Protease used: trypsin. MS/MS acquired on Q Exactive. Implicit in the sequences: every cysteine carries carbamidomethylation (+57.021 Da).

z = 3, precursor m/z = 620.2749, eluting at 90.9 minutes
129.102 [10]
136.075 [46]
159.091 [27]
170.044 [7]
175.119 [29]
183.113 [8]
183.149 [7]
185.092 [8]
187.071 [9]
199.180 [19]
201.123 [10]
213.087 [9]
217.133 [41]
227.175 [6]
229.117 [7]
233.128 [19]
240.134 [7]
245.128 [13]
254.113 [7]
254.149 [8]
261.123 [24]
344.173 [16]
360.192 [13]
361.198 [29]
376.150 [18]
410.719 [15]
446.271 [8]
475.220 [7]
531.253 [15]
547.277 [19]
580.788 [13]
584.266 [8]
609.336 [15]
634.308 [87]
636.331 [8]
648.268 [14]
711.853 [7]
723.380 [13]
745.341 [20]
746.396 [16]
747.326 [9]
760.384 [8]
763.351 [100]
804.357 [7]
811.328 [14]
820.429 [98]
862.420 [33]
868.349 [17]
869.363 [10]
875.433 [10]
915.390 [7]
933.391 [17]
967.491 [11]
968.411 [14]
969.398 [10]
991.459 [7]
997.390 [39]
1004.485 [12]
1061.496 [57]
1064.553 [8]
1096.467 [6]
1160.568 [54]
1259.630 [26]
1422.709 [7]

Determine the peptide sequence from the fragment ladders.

For the precursor at m/z 620.2749 in charge state 3+, the neutral mass is 1857.803 Da.

Starting from water plus a proton (19.018), the y series reads from the C-terminus:
y1 175.119: +156.101 = R
y2 361.198: +186.079 = W
y3 547.277: +186.079 = W
y4 634.308: +87.031 = S
y5 763.351: +129.043 = E
y6 862.420: +99.069 = V
y7 991.459: +129.039 = E
From the last y ion to the intact peptide (MH+): 867.35 = a gap, not read here

b series (read from the N-terminus; start 1.007, a proton):
b? 648.268: +647.261 = a gap, not read here
b? 811.328: +163.060 = Y
b? 868.349: +57.021 = G
b? 997.390: +129.041 = E
b? 1096.467: +99.077 = V

That gives {647.261}YGEVESWWR; these steps do not settle the rest.

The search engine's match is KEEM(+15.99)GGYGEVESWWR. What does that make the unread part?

The gap of 647.261 is KEEM(+15.99)GG, calculated 647.258.
Peptide mass: 1857.799 Da (calculated).

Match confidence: 99%
Identified fragments: y1 175.12 | y2 361.20 | y3 547.28 | y4 634.31 | y5 763.35 | y6 862.42 | y7 991.46 | b6 648.27 | b7 811.33 | b8 868.35 | b9 997.39 | b10 1096.47 | y2-NH3 344.17 | y5-H2O 745.34 | b2-H2O 240.13 | b3-H2O^2 185.09 | b6-CH4SO 584.27 | b7-CH4SO 747.33 | b9-CH4SO 933.39 | a9 969.40 | int. GE 187.07 | int. EV-CO 201.12 | int. EV 229.12 | Y immonium 136.08 | W immonium 159.09
Looks chimeric with: ILDPYVVGEEHYTVAR, charge 3, m/z 620.99; its peaks: b2 227.18 | y4 446.27 | y5 609.34 | y6 746.40 | y7 875.43 | y9 1061.50 | y10 1160.57 | y11 1259.63